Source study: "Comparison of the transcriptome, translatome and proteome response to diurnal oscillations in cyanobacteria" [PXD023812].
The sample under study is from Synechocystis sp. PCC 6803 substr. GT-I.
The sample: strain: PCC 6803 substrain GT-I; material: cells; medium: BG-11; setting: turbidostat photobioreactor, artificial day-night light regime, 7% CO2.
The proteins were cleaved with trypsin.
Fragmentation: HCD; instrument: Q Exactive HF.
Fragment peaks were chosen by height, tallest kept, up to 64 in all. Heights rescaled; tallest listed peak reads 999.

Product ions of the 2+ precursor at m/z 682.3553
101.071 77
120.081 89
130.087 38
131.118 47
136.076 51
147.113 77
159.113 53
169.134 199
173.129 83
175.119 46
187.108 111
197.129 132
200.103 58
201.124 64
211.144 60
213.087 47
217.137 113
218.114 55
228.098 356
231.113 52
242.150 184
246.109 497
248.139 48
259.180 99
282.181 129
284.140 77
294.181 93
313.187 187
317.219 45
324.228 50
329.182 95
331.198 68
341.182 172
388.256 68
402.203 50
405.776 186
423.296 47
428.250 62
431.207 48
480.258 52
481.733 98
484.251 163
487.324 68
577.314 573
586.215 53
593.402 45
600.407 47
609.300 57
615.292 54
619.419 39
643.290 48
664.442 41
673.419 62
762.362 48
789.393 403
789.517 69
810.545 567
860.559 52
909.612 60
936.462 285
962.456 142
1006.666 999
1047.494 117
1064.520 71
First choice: VSIQFPDPWFK (almost certain)
Molecular formula: C68H94N14O16 | Calculated monoisotopic mass: 1362.6972 Da | Matched intensity: 29% | Bond coverage: 8 of 10 | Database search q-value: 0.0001 | Protein match: tRNA (guanine-N(7)-)-methyltransferase (trmB, P73161) | Position in protein: 111-121 | Observed mass: 1362.696 Da | Order taken from the database: V1-S2, P6-D7
Marked peaks:
101.071 77 Q immonium
120.081 89 F immonium
130.087 38 y1-NH3
131.118 47 unassigned
136.076 51 unassigned
147.113 77 y1
159.113 53 a2
169.134 199 unassigned
173.129 83 unassigned
175.119 46 unassigned
187.108 111 b2
197.129 132 unassigned
200.103 58 unassigned
201.124 64 unassigned
211.144 60 unassigned
213.087 47 unassigned
217.137 113 unassigned
218.114 55 unassigned
228.098 356 unassigned
231.113 52 unassigned
242.150 184 unassigned
246.109 497 unassigned
248.139 48 unassigned
259.180 99 unassigned
282.181 129 b3-H2O
284.140 77 unassigned
294.181 93 y2
313.187 187 unassigned
317.219 45 unassigned
324.228 50 unassigned
329.182 95 internal SIQ
331.198 68 unassigned
341.182 172 unassigned
388.256 68 unassigned
402.203 50 unassigned
405.776 186 unassigned
423.296 47 unassigned
428.250 62 b4
431.207 48 internal PWF
480.258 52 y3
481.733 98 unassigned
484.251 163 unassigned
487.324 68 unassigned
577.314 573 y4
586.215 53 unassigned
593.402 45 unassigned
600.407 47 unassigned
609.300 57 unassigned
615.292 54 unassigned
619.419 39 unassigned
643.290 48 internal PDPWF
664.442 41 unassigned
673.419 62 unassigned
762.362 48 unassigned
789.393 403 y6
789.517 69 unassigned
810.545 567 unassigned
860.559 52 unassigned
909.612 60 unassigned
936.462 285 y7
962.456 142 unassigned
1006.666 999 unassigned
1047.494 117 y8-NH3
1064.520 71 y8